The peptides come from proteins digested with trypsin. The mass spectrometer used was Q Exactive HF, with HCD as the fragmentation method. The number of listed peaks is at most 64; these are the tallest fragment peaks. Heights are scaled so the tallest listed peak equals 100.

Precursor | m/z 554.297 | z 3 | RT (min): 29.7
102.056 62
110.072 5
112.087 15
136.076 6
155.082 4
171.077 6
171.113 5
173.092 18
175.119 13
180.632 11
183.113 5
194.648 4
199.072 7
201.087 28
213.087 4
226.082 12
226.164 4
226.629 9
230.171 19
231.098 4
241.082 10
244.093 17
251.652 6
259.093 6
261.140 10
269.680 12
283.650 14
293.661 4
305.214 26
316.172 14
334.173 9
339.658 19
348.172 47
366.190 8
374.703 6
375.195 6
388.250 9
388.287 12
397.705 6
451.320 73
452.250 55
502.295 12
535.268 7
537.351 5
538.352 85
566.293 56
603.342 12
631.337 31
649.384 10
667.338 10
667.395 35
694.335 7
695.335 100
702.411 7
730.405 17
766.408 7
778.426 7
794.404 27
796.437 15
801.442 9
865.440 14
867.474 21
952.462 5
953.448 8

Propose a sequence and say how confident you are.
[TMTpro]-M[Oxidation]NEVAEESK[TMTpro]
Probability correct: 99%

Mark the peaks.
451.320 = y1, 226.164 = y1++, 538.352 = y2, 269.680 = y2++, 667.395 = y3, 796.437 = y4, 867.474 = y5, 452.250 = b1, 566.293 = b2, 695.335 = b3, 794.404 = b4, 865.440 = b5, 649.384 = y3-H2O, 778.426 = y4-H2O, 502.295 = b2-CH4SO, 631.337 = b3-CH4SO, 730.405 = b4-CH4SO, 801.442 = b5-CH4SO, 667.338 = a3, 766.408 = a4, 171.113 = int(VA), 173.092 = int(AE-CO), 201.087 = int(AE), 226.082 = int(NE-H2O), 231.098 = int(EE-CO), 241.082 = int(EE-H2O), 244.093 = int(NE), 259.093 = int(EE), 102.056 = Imm-E, 305.214 = tag ion

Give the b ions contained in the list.
b1, b2, b3, b4 and b5.

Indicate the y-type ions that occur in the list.
y1, y2, y3, y4 and y5.

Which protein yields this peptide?
Heat shock 70 kDa protein 7, chloroplastic (HSP70-7, Q9LTX9), residues 153 to 161 (shared; other genes: 2).